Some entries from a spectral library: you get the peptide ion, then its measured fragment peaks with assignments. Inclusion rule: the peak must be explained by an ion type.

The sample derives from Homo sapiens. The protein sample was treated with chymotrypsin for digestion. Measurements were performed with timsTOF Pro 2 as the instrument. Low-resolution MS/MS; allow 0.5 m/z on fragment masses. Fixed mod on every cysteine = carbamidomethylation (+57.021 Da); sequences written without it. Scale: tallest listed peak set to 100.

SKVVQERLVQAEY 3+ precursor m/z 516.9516
[
216.17/16 (b2)
293.15/25 (y2-H2O)
492.25/17 (y4-H2O)
504.34/15 (y8 2+)
520.34/26 (b9 2+)
584.37/67 (b10 2+)
619.89/72 (b11 2+)
684.40/100 (b12 2+)
]
ID confidence: almost certain

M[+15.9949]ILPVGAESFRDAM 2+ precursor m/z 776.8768
[
233.17/16 (a2)
261.16/28 (b2)
374.24/100 (b3)
375.24/12 (b3 M+1)
542.35/8 (a5)
570.36/12 (b5)
571.36/6 (b5 M+1)
590.30/43 (y11 2+)
627.37/13 (b6)
646.84/22 (y12 2+)
670.42/8 (a7)
698.40/9 (b7)
702.36/26 (b13 2+)
726.35/18 (y6)
855.37/18 (y7)
926.39/8 (y8)
983.42/10 (y9)
984.42/7 (y9 M+1)
1179.52/90 (y11)
1180.52/44 (y11 M+1)
]
ID confidence: almost certain